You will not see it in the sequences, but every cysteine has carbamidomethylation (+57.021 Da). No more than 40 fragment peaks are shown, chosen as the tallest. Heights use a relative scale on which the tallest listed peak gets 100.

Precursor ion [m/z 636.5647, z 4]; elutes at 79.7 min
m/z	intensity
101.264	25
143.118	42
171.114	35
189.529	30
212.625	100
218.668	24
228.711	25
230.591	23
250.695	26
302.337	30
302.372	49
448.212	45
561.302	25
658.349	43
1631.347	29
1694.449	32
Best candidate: VAFTESHLQDIKDSAENPLTGDR (toss-up)
Peak labels:
m/z 143.12: a2
m/z 171.11: b2
m/z 448.21: y4
m/z 561.30: y5
m/z 658.35: y6

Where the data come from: Sample from Saccharomyces cerevisiae. Recorded for this sample: material: isolated mitochondria; extract: digitonin-solubilised protein complexes, blue native gel slice; fraction: gel slice 113. enzyme=trypsin. Mass spectrometer used: Orbitrap Exploris 480.